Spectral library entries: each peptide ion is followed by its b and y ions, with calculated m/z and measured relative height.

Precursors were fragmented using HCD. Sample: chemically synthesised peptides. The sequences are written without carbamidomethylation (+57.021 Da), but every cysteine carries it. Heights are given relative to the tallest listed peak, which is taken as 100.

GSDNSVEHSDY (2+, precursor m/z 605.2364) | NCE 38
145.061	52	b2
182.081	100	y1
297.108	20	y2
521.199	100	y4
650.242	51	y5
749.310	36	y6
836.342	39	y7
950.385	14	y8

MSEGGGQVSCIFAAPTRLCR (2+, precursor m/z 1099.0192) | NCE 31
175.119	33	y1
219.080	3	b2
335.150	5	y2
448.234	9	y3
519.187	3	b6
602.835	2	y10++
647.245	9	b7
682.850	3	y11++
726.366	13	y12++
746.314	9	b8
775.900	8	y13++
802.435	9	y6
833.346	3	b9
839.929	5	y14++
868.440	8	y15++
873.472	7	y7
896.951	7	y16++
925.462	100	y17++
944.509	5	y8
989.983	14	y18++
993.376	3	b10
1033.499	8	y19++
1106.460	3	b11
1204.662	2	y10
1324.566	3	b13
1364.693	2	y11
1395.603	3	b14
1451.725	4	y12

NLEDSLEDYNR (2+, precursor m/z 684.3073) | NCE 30
175.119	6	y1
228.134	53	b2
289.162	6	y2
357.177	22	b3
452.225	25	y3
472.204	3	b4
559.236	3	b5
567.252	25	y4
570.744	1	y9++
627.286	2	y10++
672.320	1	b6
696.295	46	y5
809.379	23	y6
896.411	48	y7
1011.438	77	y8
1140.480	100	y9
1253.564	1	y10

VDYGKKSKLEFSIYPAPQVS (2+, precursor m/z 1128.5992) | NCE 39
106.050	9	y1
215.103	16	b2
333.177	11	y3
378.166	6	b3
430.230	100	y4
435.187	10	b4
501.267	8	y5
563.282	9	b5
598.320	14	y6
691.377	16	b6
691.869	8	b12++
761.383	5	y7
778.409	15	b7
906.504	5	b8
1019.588	7	b9
1295.699	5	b11
1658.879	6	b14

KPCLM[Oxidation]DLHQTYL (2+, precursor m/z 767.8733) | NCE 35
132.102	6	y1
226.155	48	b2
295.165	35	y2
386.186	14	b3
396.213	5	y3
499.270	10	b4
506.241	100	b8++
524.271	17	y4
570.270	96	b9++
620.794	50	b10++
646.305	4	b5
661.330	27	y5
702.326	12	b11++
703.826	4	y11++
761.332	52	b6
774.414	11	y6
874.416	64	b7
889.441	3	y7
1011.475	45	b8
1036.477	4	y8
1149.561	3	y9

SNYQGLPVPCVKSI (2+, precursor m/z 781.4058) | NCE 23
202.082	15	b2
219.134	4	y2
347.229	12	y3
365.146	8	b3
493.204	5	b4
550.226	3	b5
663.310	26	b6
672.342	4	b12++
680.868	11	y12++
703.381	100	y6
859.431	16	b8
899.502	85	y8
1012.586	5	y9
1069.607	26	y10
1197.666	8	y11
1360.729	4	y12

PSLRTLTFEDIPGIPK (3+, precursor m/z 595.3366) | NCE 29
147.113	19	y1
185.092	7	b2
244.166	96	y2
256.166	20	y5++
278.166	3	b5++
334.708	7	b6++
357.250	3	y3
385.232	17	b7++
454.277	6	b4
458.766	10	b8++
508.277	4	y9++
511.324	82	y5
523.287	20	b9++
555.325	4	b5
580.801	100	b10++
624.408	18	y6
637.343	6	b11++
668.409	15	b6
714.380	9	b13++
739.435	34	y7
743.917	4	y13++
769.457	33	b7
800.459	12	y14++
819.448	7	b15++
843.975	32	y15++
868.477	24	y8
916.525	16	b8
1015.546	8	y9
1045.568	4	b9
1160.595	38	b10
1273.679	13	b11
1427.753	6	b13

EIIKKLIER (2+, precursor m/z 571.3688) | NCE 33
175.119	32	y1
243.134	44	b2
304.162	6	y2
393.763	27	y6++
417.246	18	y3
450.305	29	y7++
506.848	11	y8++
530.330	46	y4
612.408	4	b5
658.425	100	y5
725.492	4	b6
786.520	81	y6
899.604	49	y7

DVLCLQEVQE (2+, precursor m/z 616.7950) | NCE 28
148.060	100	y1
215.103	46	b2
276.119	65	y2
328.187	22	b3
375.187	10	y3
488.217	27	b4
504.230	6	y4
601.301	20	b5
632.289	9	y5
729.360	12	b6
858.403	47	b7
905.403	3	y7
957.471	10	b8

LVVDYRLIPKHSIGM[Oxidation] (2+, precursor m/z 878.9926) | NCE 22
166.053	21	y1
223.075	7	y2
336.159	16	y3
423.191	37	y4
560.250	31	y5
665.869	88	y11++
667.901	12	b11++
711.417	20	b12++
767.959	55	b13++
772.916	13	y13++
785.397	100	y7
796.470	30	b14++
972.588	89	b8
1197.735	34	b10
1334.794	12	b11

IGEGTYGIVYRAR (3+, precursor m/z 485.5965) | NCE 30
171.113	5	b2
175.119	2	y1
246.156	1	y2
300.155	1	b3
332.698	1	y5++
357.177	1	b4
389.240	1	y6++
402.257	1	y3
417.751	4	y7++
499.283	5	y8++
549.806	3	y9++
565.320	1	y4
578.317	26	y10++
642.838	23	y11++
664.389	1	y5
671.349	100	y12++
834.494	1	y7
997.558	1	y8

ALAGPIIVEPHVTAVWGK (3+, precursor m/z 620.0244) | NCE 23
147.113	2	y1
185.128	39	b2
204.134	2	y2
256.166	10	b3
313.187	10	b4
390.214	1	y3
497.777	10	y9++
562.298	5	y10++
611.833	15	y11++
636.408	1	b7
661.367	3	y6
668.375	18	y12++
724.917	6	y13++
773.443	42	y14++
801.954	43	y15++
837.472	100	y16++
994.547	13	y9
1123.589	6	y10
1222.658	6	y11
1335.742	2	y12

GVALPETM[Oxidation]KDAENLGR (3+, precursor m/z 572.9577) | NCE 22
157.097	7	b2
228.134	21	b3
232.140	1	y2
341.218	10	b4
345.224	1	y3
438.271	1	b5
459.267	1	y4
525.256	1	y9++
565.282	1	b11++
575.780	1	y10++
588.310	1	y5
629.803	1	b12++
640.301	1	y11++
659.347	1	y6
688.827	100	y12++
745.369	11	y13++
771.877	1	b15++
774.374	1	y7
780.888	42	y14++

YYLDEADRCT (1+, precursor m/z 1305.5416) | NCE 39
280.096	36	y2
327.134	100	b2
436.197	84	y3
440.218	15	b3
555.245	24	b4
622.261	22	y5
751.304	60	y6
1026.453	18	b8